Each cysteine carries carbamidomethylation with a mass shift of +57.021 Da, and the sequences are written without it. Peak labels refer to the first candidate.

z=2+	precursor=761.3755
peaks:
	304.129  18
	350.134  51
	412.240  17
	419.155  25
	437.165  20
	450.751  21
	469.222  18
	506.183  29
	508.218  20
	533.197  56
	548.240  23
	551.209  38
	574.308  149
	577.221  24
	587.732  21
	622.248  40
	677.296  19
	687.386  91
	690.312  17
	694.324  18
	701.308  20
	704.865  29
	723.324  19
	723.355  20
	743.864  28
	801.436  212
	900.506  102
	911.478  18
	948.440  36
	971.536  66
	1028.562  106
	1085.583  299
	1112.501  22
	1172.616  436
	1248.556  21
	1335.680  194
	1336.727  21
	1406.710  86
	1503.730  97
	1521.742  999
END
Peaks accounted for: 350.134 -> b3 | 419.155 -> b4-H2O | 437.165 -> b4 | 450.751 -> y7++ | 533.197 -> b6-H2O | 551.209 -> b6 | 574.308 -> y4 | 622.248 -> b7 | 687.386 -> y5 | 801.436 -> y6 | 900.506 -> y7 | 948.440 -> b10 | 971.536 -> y8 | 1028.562 -> y9 | 1085.583 -> y10 | 1172.616 -> y11 | 1248.556 -> b12 | 1335.680 -> y12 | 1406.710 -> y13 | 1521.742 -> prec
Candidate: DAYSGGAVNLYHVR
Confidence: 99%
Modifications: none
Elemental formula: C67H100N20O21
Monoisotopic mass: 1520.7372 Da
Organism: Mus musculus
Observed mass: 1520.736 Da

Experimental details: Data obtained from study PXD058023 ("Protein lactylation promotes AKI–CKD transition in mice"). organism=Mus musculus. Sample conditions: material: kidney. Peptides were produced with trypsin as the protease. The data come from timsTOF Pro. Fragment peaks have been charge-reduced to 1+ wherever their charge could be determined.